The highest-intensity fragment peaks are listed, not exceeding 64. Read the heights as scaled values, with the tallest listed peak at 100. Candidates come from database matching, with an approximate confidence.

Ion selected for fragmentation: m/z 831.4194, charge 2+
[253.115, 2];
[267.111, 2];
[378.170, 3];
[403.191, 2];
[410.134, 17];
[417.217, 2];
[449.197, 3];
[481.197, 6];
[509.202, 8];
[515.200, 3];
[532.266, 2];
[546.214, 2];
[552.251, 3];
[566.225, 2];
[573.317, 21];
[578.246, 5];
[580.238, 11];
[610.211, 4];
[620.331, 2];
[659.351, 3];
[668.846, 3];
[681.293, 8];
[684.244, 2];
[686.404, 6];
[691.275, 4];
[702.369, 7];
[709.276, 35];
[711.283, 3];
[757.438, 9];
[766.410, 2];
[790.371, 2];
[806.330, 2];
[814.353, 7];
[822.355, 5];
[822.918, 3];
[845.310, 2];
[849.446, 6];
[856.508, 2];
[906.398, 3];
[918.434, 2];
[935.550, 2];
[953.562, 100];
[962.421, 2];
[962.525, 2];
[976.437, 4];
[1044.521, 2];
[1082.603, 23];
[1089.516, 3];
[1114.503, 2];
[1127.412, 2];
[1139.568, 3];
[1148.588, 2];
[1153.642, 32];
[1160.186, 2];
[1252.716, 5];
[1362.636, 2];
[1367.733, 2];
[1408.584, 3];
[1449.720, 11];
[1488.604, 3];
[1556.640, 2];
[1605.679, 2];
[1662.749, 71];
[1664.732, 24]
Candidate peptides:
1) MYDVAEPVALPELSK [confident]
PTMs: none
Molecular formula: C75H120N16O24S
Error: -8.4 ppm
Matched intensity: 57%
Bonds covered: 9 of 14
Marked peaks:
[253.115, 2] ?;
[267.111, 2] a2+;
[378.170, 3] ?;
[403.191, 2] ?;
[410.134, 17] b3+;
[417.217, 2] ?;
[449.197, 3] int. YDVA;
[481.197, 6] ?;
[509.202, 8] b4+;
[515.200, 3] ?;
[532.266, 2] ?;
[546.214, 2] ?;
[552.251, 3] ?;
[566.225, 2] ?;
[573.317, 21] y5+;
[578.246, 5] ?;
[580.238, 11] b5+;
[610.211, 4] ?;
[620.331, 2] ?;
[659.351, 3] ?;
[668.846, 3] ?;
[681.293, 8] ?;
[684.244, 2] ?;
[686.404, 6] y6+;
[691.275, 4] b6-H2O+;
[702.369, 7] ?;
[709.276, 35] b6+;
[711.283, 3] ?;
[757.438, 9] y7+;
[766.410, 2] ?;
[790.371, 2] ?;
[806.330, 2] b7+;
[814.353, 7] ?;
[822.355, 5] ?;
[822.918, 3] prec-NH3++;
[845.310, 2] ?;
[849.446, 6] ?;
[856.508, 2] y8+;
[906.398, 3] ?;
[918.434, 2] ?;
[935.550, 2] y9-H2O+;
[953.562, 100] y9+;
[962.421, 2] ?;
[962.525, 2] ?;
[976.437, 4] b9+;
[1044.521, 2] ?;
[1082.603, 23] y10+;
[1089.516, 3] b10+;
[1114.503, 2] ?;
[1127.412, 2] ?;
[1139.568, 3] ?;
[1148.588, 2] ?;
[1153.642, 32] y11+;
[1160.186, 2] ?;
[1252.716, 5] y12+;
[1362.636, 2] ?;
[1367.733, 2] y13+;
[1408.584, 3] ?;
[1449.720, 11] ?;
[1488.604, 3] ?;
[1556.640, 2] ?;
[1605.679, 2] ?;
[1662.749, 71] ?;
[1664.732, 24] ?

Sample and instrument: This sample is of Periconia digitata origin. The sample: strain: Y3 (CNCM I-4278); material: mycelium. The protease used was trypsin. The instrument used was timsTOF Pro.